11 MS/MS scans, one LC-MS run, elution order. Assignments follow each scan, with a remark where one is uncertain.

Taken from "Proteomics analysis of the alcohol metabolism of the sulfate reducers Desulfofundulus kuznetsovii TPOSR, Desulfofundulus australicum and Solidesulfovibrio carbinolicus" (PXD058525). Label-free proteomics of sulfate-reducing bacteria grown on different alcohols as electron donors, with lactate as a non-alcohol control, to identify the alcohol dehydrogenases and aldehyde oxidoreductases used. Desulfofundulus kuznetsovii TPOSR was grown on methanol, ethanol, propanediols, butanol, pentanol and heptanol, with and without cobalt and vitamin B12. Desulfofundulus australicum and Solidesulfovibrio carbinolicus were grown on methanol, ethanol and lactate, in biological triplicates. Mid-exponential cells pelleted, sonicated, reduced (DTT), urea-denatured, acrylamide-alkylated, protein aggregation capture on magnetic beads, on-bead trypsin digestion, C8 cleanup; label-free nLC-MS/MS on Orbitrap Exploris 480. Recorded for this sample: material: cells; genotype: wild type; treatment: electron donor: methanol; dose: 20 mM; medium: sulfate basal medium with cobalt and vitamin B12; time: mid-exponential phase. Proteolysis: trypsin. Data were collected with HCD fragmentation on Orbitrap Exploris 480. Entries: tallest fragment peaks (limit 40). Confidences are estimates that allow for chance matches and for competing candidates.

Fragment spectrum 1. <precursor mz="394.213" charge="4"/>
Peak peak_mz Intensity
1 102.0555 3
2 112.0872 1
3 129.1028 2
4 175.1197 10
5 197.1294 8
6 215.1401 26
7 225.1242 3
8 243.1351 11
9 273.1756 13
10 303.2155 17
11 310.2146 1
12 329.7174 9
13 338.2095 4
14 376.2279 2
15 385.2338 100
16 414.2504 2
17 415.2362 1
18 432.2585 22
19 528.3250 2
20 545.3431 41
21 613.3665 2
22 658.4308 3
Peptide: unknown

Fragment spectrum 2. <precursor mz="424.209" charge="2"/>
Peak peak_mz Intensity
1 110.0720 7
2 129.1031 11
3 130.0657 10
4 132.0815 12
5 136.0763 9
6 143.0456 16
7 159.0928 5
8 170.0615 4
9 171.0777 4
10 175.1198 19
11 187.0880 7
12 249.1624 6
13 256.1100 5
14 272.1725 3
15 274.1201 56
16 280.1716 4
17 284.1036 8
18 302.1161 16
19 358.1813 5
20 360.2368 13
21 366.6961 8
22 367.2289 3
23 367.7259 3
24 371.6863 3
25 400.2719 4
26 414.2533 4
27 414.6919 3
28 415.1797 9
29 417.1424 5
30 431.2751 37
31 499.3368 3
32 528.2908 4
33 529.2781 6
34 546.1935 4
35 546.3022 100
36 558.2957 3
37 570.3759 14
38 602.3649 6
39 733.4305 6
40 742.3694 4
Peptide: unknown

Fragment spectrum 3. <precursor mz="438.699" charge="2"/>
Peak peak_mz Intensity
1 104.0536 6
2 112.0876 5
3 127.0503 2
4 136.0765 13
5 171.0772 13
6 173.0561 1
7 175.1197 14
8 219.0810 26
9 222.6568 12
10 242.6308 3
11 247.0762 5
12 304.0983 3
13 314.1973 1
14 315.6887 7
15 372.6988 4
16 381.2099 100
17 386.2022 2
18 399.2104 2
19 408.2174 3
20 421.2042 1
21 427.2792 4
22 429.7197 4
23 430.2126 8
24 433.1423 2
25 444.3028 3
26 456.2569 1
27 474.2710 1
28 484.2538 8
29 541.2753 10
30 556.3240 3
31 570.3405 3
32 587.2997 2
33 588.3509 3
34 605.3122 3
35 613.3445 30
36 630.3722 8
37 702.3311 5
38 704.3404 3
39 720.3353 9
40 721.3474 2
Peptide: no reliable match

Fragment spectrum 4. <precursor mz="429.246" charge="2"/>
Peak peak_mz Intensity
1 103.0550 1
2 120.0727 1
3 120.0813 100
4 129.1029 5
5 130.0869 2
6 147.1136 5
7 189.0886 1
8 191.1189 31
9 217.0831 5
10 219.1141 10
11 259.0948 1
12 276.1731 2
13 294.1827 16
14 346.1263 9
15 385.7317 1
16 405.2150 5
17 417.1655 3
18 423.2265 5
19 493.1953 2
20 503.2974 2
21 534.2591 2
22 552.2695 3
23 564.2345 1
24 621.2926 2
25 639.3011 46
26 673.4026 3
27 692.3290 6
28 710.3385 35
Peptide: SPGLTGGLR (confidence 60%)
Annotated peaks: 552.2695 b7-H2O+, 673.4026 y7+, 503.2974 y5+, 385.7317 y8++

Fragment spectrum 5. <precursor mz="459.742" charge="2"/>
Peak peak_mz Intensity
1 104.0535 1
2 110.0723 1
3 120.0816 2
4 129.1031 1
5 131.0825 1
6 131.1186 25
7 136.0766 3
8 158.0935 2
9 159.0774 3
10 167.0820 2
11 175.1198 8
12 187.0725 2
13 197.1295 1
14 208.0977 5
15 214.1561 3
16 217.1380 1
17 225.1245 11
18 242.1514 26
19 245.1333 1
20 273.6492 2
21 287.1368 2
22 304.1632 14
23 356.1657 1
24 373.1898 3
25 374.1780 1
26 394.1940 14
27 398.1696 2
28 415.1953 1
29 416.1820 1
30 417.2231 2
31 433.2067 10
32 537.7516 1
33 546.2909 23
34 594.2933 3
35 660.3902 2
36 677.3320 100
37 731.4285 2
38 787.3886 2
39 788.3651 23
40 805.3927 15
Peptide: LQMLEER (confidence 98%)
Elemental formula: C38H67N11O13S; Share of listed intensity explained: 82%; Bond coverage: 6 of 6
Annotated peaks: 677.3320 y5+, 242.1514 b2+, 546.2909 y4+, 788.3651 y6-NH3+, 805.3927 y6+, 304.1632 y2+, 394.1940 y6-H2O++, 225.1245 b2-NH3+, 433.2067 y3+, 175.1198 y1+, 214.1561 a2+, 373.1898 b3+, 787.3886 y6-H2O+, 273.6492 y4++, 287.1368 y2-NH3+, 158.0935 y1-NH3+, 356.1657 b3-NH3+, 415.1953 y3-H2O+, 217.1380 ML-CO internal, 416.1820 y3-NH3+, 245.1333 ML internal, 104.0535 M immonium, 374.1780 MLE internal

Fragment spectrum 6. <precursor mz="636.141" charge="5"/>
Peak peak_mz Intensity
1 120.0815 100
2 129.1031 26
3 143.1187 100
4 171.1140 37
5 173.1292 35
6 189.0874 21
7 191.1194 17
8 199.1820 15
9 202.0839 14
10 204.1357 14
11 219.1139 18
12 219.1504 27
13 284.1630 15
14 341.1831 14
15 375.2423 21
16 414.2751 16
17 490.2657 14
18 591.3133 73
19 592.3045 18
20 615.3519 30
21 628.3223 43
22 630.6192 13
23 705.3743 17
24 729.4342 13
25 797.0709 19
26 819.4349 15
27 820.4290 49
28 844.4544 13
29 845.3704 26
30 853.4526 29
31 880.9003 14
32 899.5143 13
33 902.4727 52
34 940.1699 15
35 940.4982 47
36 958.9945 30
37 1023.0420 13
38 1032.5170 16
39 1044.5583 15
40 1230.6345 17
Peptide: not identified

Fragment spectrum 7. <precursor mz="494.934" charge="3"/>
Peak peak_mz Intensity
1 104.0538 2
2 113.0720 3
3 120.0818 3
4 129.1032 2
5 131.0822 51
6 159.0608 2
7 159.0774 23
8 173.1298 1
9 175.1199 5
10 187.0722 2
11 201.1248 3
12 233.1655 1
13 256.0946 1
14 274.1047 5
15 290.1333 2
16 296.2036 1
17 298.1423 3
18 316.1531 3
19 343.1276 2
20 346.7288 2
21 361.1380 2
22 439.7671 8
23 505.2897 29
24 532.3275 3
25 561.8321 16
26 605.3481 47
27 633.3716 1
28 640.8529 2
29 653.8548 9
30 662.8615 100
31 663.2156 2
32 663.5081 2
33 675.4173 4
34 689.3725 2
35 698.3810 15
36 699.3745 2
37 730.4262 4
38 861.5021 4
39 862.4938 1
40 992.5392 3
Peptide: not identified

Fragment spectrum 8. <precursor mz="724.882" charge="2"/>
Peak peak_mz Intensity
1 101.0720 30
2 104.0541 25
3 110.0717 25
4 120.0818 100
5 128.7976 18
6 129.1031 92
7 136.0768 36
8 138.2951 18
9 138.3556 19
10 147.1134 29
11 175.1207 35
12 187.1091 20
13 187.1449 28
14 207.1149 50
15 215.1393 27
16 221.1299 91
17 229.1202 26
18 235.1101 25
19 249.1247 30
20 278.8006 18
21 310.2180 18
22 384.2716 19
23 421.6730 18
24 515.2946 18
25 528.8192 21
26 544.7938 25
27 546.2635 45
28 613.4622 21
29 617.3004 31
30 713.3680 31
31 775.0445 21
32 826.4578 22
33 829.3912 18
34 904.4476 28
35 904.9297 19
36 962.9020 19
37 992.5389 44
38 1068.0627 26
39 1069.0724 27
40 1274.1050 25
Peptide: unidentified

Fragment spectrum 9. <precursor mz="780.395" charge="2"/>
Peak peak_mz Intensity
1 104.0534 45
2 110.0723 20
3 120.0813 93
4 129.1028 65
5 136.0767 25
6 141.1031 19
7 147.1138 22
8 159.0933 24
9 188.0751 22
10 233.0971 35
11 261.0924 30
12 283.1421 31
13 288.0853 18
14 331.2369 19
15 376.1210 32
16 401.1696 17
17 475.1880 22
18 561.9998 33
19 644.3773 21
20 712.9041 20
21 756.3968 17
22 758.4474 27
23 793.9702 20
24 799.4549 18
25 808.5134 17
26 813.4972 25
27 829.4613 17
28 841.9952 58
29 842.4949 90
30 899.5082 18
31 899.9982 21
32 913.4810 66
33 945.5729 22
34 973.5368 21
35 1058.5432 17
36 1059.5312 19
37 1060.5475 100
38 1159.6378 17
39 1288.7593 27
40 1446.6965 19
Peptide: IDGDVFGYELLYR (confidence 75%)
Annotated peaks: 1060.5475 y8+, 120.0813 F immonium, 913.4810 y7+, 136.0767 Y immonium, 1446.6965 y12+, 288.0853 DGD internal, 401.1696 b4+

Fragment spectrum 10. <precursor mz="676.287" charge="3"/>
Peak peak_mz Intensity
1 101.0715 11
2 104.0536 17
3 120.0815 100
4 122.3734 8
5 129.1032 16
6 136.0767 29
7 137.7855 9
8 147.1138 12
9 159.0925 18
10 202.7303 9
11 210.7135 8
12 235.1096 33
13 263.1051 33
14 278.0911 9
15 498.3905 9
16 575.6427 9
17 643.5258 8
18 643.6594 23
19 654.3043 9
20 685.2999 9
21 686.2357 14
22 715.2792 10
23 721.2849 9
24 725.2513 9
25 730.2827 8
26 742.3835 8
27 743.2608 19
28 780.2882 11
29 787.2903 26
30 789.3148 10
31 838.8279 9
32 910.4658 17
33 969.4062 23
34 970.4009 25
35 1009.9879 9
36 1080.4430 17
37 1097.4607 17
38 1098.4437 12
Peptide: unidentified

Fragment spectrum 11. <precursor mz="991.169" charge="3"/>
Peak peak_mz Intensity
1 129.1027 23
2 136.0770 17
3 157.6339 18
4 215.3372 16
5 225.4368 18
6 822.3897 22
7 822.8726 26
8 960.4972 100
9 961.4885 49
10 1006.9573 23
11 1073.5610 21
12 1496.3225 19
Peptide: TRFSETDVTSLENYAALLPTILDMDR (confidence 60%)
Annotated peaks: 960.4972 y8+, 822.3897 b14++, 1073.5610 y9+, 136.0770 Y immonium